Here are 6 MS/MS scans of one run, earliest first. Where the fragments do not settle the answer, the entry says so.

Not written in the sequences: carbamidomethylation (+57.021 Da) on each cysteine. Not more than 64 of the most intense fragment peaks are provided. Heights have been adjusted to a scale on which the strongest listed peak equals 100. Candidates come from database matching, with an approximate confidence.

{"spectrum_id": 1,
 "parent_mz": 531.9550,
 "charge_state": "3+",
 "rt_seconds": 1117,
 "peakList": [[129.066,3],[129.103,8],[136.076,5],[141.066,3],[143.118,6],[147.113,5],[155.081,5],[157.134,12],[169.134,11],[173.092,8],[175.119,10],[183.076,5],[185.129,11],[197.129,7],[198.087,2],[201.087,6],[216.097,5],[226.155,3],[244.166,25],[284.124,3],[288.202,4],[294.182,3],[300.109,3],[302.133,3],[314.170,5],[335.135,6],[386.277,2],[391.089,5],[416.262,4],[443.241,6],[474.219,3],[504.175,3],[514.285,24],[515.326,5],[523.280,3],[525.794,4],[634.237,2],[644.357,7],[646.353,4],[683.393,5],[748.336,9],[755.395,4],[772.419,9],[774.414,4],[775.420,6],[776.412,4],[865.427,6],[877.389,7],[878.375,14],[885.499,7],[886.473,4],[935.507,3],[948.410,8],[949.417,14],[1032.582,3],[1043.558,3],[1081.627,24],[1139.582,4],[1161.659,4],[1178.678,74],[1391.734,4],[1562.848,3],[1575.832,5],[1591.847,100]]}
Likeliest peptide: EATNPPVIQEEK[Methyl]PK
Reliability: 90%
Other candidates: none
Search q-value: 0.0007 | Protein's organism: Homo sapiens | Stretches of unproven order: E1-A2, P6-V7
Assigned peaks: 129.103 -> y1-H2O, 147.113 -> y1, 173.092 -> a2, 183.076 -> b2-H2O, 185.129 -> y3-NH3(2+), 201.087 -> b2, 226.155 -> y2-H2O, 244.166 -> y2, 284.124 -> b3-H2O, 294.182 -> int(PPV), 302.133 -> b3, 314.170 -> y5-NH3(2+), 386.277 -> y3, 644.357 -> y5, 755.395 -> y6-NH3, 772.419 -> y6, 885.499 -> y7, 1081.627 -> y9, 1161.659 -> y10-NH3, 1178.678 -> y10

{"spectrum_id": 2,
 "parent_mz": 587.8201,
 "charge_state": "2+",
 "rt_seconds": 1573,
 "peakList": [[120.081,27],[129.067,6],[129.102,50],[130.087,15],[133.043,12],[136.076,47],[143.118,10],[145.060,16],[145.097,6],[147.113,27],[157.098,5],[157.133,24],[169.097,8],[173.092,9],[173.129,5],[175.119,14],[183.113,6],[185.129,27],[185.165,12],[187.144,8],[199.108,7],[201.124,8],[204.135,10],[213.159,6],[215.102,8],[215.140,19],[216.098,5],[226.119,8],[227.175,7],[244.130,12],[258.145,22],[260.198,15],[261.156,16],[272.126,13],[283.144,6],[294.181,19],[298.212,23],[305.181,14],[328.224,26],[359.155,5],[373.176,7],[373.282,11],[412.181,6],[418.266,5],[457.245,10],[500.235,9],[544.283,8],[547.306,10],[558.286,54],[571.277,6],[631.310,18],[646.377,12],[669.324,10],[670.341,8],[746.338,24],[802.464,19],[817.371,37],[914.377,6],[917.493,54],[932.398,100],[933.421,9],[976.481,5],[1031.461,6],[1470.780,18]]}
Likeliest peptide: TK[Formyl]DGVVEITGK
Reliability: 85%
Other candidates: anything else, 15%
Protein's organism: Homo sapiens | Stretches of unproven order: T1-K2, G4-V5
Assigned peaks: 129.102 -> y1-H2O, 130.087 -> y1-NH3, 147.113 -> y1, 204.135 -> y2, 258.145 -> b2, 305.181 -> y3, 412.181 -> b4-H2O, 418.266 -> y4, 547.306 -> y5, 646.377 -> y6, 802.464 -> y8, 917.493 -> y9

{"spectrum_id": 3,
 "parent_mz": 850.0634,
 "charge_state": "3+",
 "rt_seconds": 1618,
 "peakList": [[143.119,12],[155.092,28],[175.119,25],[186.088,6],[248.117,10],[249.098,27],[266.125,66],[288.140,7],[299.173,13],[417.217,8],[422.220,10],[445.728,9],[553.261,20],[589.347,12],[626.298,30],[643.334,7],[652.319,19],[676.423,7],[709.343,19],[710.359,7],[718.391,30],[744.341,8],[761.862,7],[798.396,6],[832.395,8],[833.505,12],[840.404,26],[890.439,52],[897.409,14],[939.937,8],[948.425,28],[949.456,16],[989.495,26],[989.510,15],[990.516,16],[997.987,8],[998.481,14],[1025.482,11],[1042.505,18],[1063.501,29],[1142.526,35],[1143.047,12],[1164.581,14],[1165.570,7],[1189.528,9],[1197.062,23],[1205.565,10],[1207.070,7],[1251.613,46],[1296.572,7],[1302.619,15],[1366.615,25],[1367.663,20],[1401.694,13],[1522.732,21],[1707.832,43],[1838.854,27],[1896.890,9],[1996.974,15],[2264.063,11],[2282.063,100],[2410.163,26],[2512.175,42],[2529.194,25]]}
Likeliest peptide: unidentified

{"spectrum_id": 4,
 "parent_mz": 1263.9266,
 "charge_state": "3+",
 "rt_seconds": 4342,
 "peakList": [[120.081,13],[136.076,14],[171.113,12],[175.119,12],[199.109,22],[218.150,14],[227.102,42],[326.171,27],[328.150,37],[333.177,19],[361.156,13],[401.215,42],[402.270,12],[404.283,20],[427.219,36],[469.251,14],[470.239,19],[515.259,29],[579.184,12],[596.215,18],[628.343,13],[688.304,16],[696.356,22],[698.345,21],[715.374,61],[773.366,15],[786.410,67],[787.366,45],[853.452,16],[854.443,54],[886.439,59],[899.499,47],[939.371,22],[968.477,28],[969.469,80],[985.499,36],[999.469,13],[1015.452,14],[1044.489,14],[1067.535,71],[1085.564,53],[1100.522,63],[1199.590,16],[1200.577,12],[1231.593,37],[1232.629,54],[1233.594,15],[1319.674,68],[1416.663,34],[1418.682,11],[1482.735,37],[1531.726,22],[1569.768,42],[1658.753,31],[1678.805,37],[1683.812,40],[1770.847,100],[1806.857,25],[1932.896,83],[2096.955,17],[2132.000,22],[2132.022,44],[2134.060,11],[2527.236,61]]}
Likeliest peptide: TPEVTCVVVDVSQEDPEVQFNWYVDGVEVHN[Deamidated]AK
Reliability: 98%
Other candidates: none
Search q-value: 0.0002 | Protein's organism: Homo sapiens | Stretches of unproven order: T1-P2, T5-C6, S12-D15, P16-V18, N21-W22, Y23-V24, G26-V27, E28-V29, A32-K33
Assigned peaks: 120.081 -> imm(F), 136.076 -> imm(Y), 171.113 -> a2, 199.109 -> b2, 218.150 -> y2, 326.171 -> int(PEV), 328.150 -> b3, 333.177 -> y3, 361.156 -> int(VTC), 427.219 -> b4, 470.239 -> y4, 688.304 -> b6, 698.345 -> y6, 787.366 -> b7, 854.443 -> y8, 886.439 -> b8, 969.469 -> y9, 985.499 -> b9, 1100.522 -> b10, 1199.590 -> b11, 1231.593 -> y11, 1531.726 -> y13, 1658.753 -> b15, 1678.805 -> y14, 1806.857 -> y15, 2132.000 -> y18

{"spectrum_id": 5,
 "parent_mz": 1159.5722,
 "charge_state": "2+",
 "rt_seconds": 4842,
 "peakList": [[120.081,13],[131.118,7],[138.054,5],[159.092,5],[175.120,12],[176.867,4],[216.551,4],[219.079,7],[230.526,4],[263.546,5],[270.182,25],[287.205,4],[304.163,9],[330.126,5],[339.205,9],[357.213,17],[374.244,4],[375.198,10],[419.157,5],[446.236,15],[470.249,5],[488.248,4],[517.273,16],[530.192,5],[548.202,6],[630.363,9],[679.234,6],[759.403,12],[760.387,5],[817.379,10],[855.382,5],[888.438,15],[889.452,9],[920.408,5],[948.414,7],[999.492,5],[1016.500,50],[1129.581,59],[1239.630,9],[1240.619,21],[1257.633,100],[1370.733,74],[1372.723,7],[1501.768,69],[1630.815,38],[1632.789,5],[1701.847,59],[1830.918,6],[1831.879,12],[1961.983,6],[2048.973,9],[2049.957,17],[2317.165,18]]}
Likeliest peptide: LK[Formyl]SMEAEMIQLQEELAAAER
Reliability: 90%
Other candidates: none
Protein's organism: Homo sapiens | Stretches of unproven order: L1-K2
Assigned peaks: 175.120 -> y1, 219.079 -> int(SM), 270.182 -> b2, 304.163 -> y2, 339.205 -> b3-H2O, 357.213 -> b3, 375.198 -> y3, 419.157 -> int(SMEA), 446.236 -> y4, 470.249 -> b4-H2O, 488.248 -> b4, 517.273 -> y5, 630.363 -> y6, 759.403 -> y7, 817.379 -> b7, 888.438 -> y8, 948.414 -> b8, 999.492 -> y9-NH3, 1016.500 -> y9, 1129.581 -> y10, 1239.630 -> y11-H2O, 1240.619 -> y11-NH3, 1257.633 -> y11, 1370.733 -> y12, 1501.768 -> y13, 1630.815 -> y14, 1701.847 -> y15, 1830.918 -> y16, 2048.973 -> y18

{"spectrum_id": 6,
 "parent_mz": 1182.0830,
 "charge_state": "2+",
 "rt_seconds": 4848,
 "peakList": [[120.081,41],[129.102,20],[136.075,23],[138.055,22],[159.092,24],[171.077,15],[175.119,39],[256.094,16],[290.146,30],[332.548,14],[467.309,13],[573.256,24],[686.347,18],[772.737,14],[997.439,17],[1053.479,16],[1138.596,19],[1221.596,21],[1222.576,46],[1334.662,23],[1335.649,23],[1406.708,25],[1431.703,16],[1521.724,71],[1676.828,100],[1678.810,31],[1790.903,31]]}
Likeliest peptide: GSELWLGVDALGLNIYEQN[Deamidated]DR
Reliability: 70%
Other candidates: GSELWLGVDALGLN[Deamidated]IYEQNDR, 10%; GSELWLGVDALGLNIYEQ[Deamidated]NDR, 5%
Protein's organism: Homo sapiens
Assigned peaks (best match): 136.075 -> imm(Y), 159.092 -> imm(W), 175.119 -> y1, 256.094 -> b3-H2O, 290.146 -> y2, 573.256 -> b5, 686.347 -> b6, 1222.576 -> y10, 1335.649 -> y11, 1406.708 -> y12, 1521.724 -> y13, 1790.903 -> y16

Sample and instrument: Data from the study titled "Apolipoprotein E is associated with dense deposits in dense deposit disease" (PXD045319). The sample was obtained from Homo sapiens. Conditions of this sample: material: laser-microdissected glomeruli (FFPE kidney biopsy). For digestion, trypsin was used.